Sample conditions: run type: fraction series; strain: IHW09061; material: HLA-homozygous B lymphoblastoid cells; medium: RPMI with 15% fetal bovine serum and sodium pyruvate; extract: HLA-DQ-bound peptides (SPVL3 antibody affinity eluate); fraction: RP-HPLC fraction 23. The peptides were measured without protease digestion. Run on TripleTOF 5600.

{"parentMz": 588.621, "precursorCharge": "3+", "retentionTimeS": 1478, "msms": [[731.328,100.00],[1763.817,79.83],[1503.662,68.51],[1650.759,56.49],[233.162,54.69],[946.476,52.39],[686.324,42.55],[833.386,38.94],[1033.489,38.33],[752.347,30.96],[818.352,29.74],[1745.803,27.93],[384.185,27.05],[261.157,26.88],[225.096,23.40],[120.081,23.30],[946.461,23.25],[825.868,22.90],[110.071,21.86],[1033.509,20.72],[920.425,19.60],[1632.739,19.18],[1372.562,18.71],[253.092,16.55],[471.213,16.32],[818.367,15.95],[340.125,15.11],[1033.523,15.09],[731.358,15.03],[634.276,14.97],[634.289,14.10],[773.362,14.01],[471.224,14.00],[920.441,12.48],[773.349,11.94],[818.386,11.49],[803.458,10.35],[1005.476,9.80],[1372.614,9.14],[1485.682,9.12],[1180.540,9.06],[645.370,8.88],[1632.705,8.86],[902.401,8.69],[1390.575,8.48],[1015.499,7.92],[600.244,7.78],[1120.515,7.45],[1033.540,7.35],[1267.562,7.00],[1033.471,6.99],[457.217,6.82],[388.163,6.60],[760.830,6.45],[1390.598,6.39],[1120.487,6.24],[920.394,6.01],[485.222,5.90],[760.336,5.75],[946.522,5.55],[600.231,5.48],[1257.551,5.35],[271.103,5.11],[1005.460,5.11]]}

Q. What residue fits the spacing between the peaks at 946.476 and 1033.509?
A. The observed gap, 87.033, agrees with the residue mass of serine (S), 87.032.

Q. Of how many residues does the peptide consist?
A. 14 residues in total.

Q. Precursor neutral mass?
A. 1762.841 Da, calculated as (m/z − 1.00728) × 3.

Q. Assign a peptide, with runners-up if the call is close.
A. IFLRDWDSPYSHDL
ID confidence: 0.99

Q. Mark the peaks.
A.
110.071  imm H
120.081  imm F
225.096  int. SH
233.162  a(2)+
253.092  int. HD
261.157  b(2)+
340.125  int. SHD
384.185  y(3)+
388.163  int. YSH
471.224  y(4)+
600.244  int. PYSHD
634.289  y(5)+
645.370  b(5)+
731.328  y(6)+
752.347  y(12)++
818.367  y(7)+
825.868  y(13)++
946.476  b(7)+
1015.499  b(8)-H2O+
1033.509  b(8)+
1372.614  y(11)-H2O+
1390.598  y(11)+
1485.682  y(12)-H2O+
1503.662  y(12)+
1632.739  b(13)+
1650.759  y(13)+

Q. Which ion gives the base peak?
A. The peak at m/z 731.328 is the ion y(6)+, which here means the last 6 residues (PYSHDL), charge 1+.

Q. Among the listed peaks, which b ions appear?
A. b2, b5, b7, b8 and b13.